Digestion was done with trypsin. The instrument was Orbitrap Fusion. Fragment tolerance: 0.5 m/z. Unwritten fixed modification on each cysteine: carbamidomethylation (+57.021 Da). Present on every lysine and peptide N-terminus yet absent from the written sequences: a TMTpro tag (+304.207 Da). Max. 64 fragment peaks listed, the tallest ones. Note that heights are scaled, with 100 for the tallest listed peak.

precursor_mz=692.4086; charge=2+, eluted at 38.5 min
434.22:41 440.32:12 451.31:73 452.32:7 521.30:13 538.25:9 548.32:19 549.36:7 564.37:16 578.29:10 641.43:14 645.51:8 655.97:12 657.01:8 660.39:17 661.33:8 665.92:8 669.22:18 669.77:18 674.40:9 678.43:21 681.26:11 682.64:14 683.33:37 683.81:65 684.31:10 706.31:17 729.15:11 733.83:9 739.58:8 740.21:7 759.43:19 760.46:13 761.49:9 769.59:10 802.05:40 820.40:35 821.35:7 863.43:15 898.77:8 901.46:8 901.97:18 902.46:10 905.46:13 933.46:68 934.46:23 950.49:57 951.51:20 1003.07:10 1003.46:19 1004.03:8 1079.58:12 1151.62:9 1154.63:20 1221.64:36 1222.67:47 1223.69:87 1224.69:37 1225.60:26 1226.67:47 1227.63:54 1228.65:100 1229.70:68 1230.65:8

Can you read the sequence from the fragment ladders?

In neutral form, the 2+ precursor at m/z 692.4086 has a mass of 1382.803 Da.

Take water plus a proton (19.018) as the start and read the y series from the C-terminus:
y1 451.31: +432.29 = K(+304.21)
y2 564.37: +113.06 = L/I
y3 678.43: +114.06 = N
y5 863.43: +185.00 = possibly A + N, or G + Q (order not shown)
y6 950.49: +87.06 = S
Delta (MH+ - last y): 433.32 = E with the terminal +304.21

b series | from N-terminus | start H+ (1.007):
b1 434.22: +433.21 = E with the terminal +304.21
b2 521.30: +87.08 = S
b3 578.29: +56.99 = G
b4 706.31: +128.02 = Q
b5 820.40: +114.09 = N
b6 933.46: +113.06 = L/I
The last b ion falls 432.34 short of MH+ minus water, which corresponds to K(+304.21)

Peptide matched to the spectrum: ESGQNIK, computed mass 1382.801 Da. Caveat: nothing in these steps tells L from I.

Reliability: 99%
Explained peaks:
451.31	y_1
933.46	b_6
950.49	y_6
434.22	b_1
683.33	precursor-H2O 2+
820.40	b_5
934.46	b_6 13C
678.43	y_3
951.51	y_6 13C
706.31	b_4
660.39	y_3-H2O
564.37	y_2
863.43	y_5
521.30	b_2
905.46	a_6
578.29	b_3
821.35	b_5 13C
452.32	y_1 13C